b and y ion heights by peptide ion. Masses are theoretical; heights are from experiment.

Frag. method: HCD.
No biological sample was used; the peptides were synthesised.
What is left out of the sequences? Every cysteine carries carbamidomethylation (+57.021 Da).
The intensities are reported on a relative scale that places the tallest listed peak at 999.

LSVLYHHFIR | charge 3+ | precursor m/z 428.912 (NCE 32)
175.119 255 y1
201.123 172 b2
286.669 176 y4^2
288.203 97 y2
300.192 203 b3
355.198 741 y5^2
435.271 384 y3
436.730 367 y6^2
493.272 400 y7^2
542.806 140 y8^2
572.330 999 y4
586.322 232 y9^2
709.389 557 y5
872.453 376 y6
985.537 194 y7
997.525 8 b8

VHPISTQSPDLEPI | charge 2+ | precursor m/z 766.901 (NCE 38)
132.102 45 y1
229.155 999 y2
237.135 219 b2
334.187 26 b3
447.271 58 b4
534.303 27 b5
635.351 17 b6
763.410 37 b7
850.442 69 b8
1062.521 70 b10
1175.605 21 b11
1304.648 35 b12

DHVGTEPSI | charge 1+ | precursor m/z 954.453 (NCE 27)
219.134 33 y2
253.093 417 b2
316.187 247 y3
352.162 377 b3
409.183 111 b4
510.231 160 b5
639.273 999 b6
702.367 205 y7
823.358 92 b8
839.426 65 y8

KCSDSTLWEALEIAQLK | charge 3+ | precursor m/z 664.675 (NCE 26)
147.113 208 y1
230.150 16 y4^2
260.197 152 y2
289.133 23 b2
388.255 223 y3
396.681 22 b7^2
407.755 41 y7^2
459.293 471 y4
489.721 212 b8^2
491.192 49 b4
554.242 356 b9^2
572.377 519 y5
578.224 47 b5
589.761 336 b10^2
600.835 93 y10^2
646.303 108 b11^2
679.272 164 b6
701.419 855 y6
710.824 105 b12^2
792.356 999 b7
814.503 549 y7
885.540 643 y8
923.456 17 b16^2
978.435 301 b8
1014.583 361 y9
1107.478 181 b9
1178.515 261 b10
1200.662 95 y10
1291.599 36 b11
1420.641 54 b12

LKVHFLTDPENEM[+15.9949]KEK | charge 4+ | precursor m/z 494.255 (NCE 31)
147.113 134 y1
239.660 41 b4^2
242.186 65 b2
276.155 62 y2
313.195 72 b5^2
340.668 24 y5^2
340.827 24 y8^3
341.255 19 b3
369.737 140 b6^2
397.689 99 y6^2
404.250 59 y3
420.261 50 b7^2
475.245 12 b12^3
477.774 573 b8^2
499.569 8 y12^3
510.737 999 y8^2
524.257 16 b13^3
526.300 114 b9^2
545.256 99 y13^3
551.286 88 y4
568.250 79 y9^2
578.279 119 y14^3
590.822 67 b10^2
618.774 197 y10^2
620.977 162 y15^3
625.382 102 b5
647.843 28 b11^2
675.316 91 y11^2
680.328 70 y5
712.364 17 b12^2
738.466 23 b6
748.851 75 y12^2
785.882 11 b13^2
794.371 139 y6
817.380 26 y13^2
839.514 19 b7
866.914 12 y14^2
923.414 32 y7
954.541 62 b8
1020.467 81 y8
1135.494 12 y9
1236.541 10 y10

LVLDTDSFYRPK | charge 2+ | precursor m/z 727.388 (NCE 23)
147.113 10 y1
213.160 489 b2
244.166 197 y2
326.244 86 b3
399.219 7 y6^2
400.267 92 y3
441.271 125 b4
507.256 74 y8^2
542.318 40 b5
563.330 78 y4
564.770 112 y9^2
605.809 31 b10^2
621.312 999 y10^2
657.345 97 b6
670.846 182 y11^2
710.398 70 y5
744.377 20 b7
797.430 177 y6
891.446 9 b8
912.457 104 y7
1013.505 154 y8
1128.532 194 y9
1210.610 110 b10
1241.616 274 y10

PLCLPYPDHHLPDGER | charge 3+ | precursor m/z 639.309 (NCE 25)
175.119 29 y1
211.144 213 b2
361.183 120 y3
371.175 270 b3
412.206 66 y7^2
480.736 252 y8^2
484.259 165 b4
573.263 207 y5
586.776 270 y10^2
615.790 85 b10^2
668.307 50 y11^2
672.332 122 b11^2
686.347 121 y6
716.834 999 y12^2
744.375 35 b6
773.376 286 y13^2
778.372 46 b13^2
823.406 72 y7
853.391 796 y14^2
909.933 195 y15^2
956.455 56 b8
960.465 37 y8
1093.514 36 b9
1172.544 58 y10
1432.660 32 y12

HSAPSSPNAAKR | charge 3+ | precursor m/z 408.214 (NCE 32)
175.119 866 y1
225.098 610 b2
296.135 569 b3
328.696 793 y6^2
374.251 363 y3
445.288 626 y4
559.331 999 y5
656.384 690 y6

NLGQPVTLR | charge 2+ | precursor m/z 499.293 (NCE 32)
175.119 64 y1
228.134 378 b2
285.156 82 b3
288.203 22 y2
293.190 63 y5^2
389.251 58 y3
413.214 23 b4
488.319 33 y4
585.372 999 y5
713.430 108 y6
770.452 964 y7
883.536 11 y8

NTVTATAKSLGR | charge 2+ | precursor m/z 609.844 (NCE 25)
175.119 45 y1
216.098 354 b2
232.140 41 y2
315.166 181 b3
345.224 34 y3
402.240 41 y8^2
416.214 130 b4
432.257 172 y4
452.764 255 y9^2
487.251 28 b5
502.298 527 y10^2
552.822 187 y11^2
560.352 170 y5
588.299 57 b6
631.389 219 y6
659.336 31 b7
732.436 379 y7
803.473 362 y8
874.463 22 b9
904.521 999 y9
987.547 11 b10
1003.589 302 y10